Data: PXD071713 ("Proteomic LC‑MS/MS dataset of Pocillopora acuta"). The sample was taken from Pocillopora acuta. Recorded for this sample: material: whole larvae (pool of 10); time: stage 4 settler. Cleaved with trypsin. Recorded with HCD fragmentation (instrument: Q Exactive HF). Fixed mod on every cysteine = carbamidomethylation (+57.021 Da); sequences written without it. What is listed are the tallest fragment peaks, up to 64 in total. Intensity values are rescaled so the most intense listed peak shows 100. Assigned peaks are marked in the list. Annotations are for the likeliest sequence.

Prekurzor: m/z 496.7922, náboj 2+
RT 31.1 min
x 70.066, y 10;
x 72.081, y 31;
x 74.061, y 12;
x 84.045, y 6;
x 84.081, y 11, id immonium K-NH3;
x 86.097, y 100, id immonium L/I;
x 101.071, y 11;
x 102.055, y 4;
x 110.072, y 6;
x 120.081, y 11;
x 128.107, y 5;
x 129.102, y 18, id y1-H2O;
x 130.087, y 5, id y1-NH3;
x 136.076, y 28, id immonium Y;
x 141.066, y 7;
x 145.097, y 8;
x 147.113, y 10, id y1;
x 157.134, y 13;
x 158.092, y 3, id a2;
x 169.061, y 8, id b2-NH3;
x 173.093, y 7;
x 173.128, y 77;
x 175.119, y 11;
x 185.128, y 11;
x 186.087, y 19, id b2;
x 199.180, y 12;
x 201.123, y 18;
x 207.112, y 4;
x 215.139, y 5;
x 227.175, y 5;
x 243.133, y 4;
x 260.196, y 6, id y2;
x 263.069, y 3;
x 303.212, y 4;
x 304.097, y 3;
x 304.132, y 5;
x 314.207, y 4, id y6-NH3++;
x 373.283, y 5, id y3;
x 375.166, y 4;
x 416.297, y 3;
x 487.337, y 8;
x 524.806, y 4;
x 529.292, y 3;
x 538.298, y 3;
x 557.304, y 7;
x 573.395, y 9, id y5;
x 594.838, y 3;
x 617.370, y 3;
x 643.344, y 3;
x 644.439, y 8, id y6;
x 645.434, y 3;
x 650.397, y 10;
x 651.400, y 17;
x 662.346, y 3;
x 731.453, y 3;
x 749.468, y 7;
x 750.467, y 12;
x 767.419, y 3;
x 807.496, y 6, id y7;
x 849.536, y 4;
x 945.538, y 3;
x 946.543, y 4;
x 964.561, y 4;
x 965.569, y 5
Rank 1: ANYASILIK
Estimated confidence: moderate, 75%
Alternatives: ANYASILLK (very weak, 20%)